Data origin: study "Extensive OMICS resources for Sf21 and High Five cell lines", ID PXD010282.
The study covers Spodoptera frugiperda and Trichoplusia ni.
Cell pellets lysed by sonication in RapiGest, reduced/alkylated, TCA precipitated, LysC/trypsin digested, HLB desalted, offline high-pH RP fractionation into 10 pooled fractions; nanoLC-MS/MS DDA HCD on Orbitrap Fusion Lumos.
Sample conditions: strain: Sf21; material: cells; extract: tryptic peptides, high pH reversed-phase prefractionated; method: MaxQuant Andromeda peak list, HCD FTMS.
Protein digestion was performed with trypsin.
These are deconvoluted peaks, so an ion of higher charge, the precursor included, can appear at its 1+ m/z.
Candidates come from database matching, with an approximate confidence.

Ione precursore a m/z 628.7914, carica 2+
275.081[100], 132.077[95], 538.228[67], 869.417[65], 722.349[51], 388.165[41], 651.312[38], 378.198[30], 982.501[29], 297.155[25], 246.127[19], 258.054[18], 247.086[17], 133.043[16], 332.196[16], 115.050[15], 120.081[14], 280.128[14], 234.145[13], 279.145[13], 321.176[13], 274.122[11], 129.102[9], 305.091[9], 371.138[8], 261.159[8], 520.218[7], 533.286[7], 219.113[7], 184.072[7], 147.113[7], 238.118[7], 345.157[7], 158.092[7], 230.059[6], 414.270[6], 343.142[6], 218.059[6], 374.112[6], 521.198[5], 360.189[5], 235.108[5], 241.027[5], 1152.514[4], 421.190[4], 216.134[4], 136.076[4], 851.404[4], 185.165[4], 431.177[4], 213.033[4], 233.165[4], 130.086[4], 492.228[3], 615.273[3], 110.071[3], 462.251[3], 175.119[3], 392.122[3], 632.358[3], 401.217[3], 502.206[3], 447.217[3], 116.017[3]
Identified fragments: {"120.081": "imm. F", "129.102": "y1-H2O", "130.086": "y1-NH3", "133.043": "imm. C(cam)", "147.113": "y1", "216.134": "y2-H2O", "218.059": "int. C(cam)G", "219.113": "int. FA", "233.165": "int. LF-CO", "234.145": "y2", "246.127": "int. C(cam)L-CO", "247.086": "a2", "258.054": "b2-NH3", "261.159": "int. LF", "274.122": "int. C(cam)L", "275.081": "b2", "305.091": "int. C(cam)GS", "321.176": "y3", "332.196": "int. LFA", "345.157": "int. AIC(cam)", "360.189": "y4-H2O", "371.138": "b3-NH3", "378.198": "y4", "388.165": "b3", "392.122": "int. C(cam)GSS", "421.190": "int. C(cam)LF", "492.228": "int. C(cam)LFA", "520.218": "y5-H2O", "521.198": "y5-NH3", "538.228": "y5", "651.312": "y6", "722.349": "y7", "851.404": "y8-H2O", "869.417": "y8", "982.501": "y9"}
Assignment: NC(cam)LFAIC(cam)GSSK
Reliability: 0.99
Other possibilities: none found
PTMs: carbamidomethylation on C2 and carbamidomethylation on C7; Error: -0.5 ppm; Source protein: 6-phosphogluconolactonase (LOC118279364, A0A2H1WMK7); Location: 185-195; Order taken from the database: N1-C2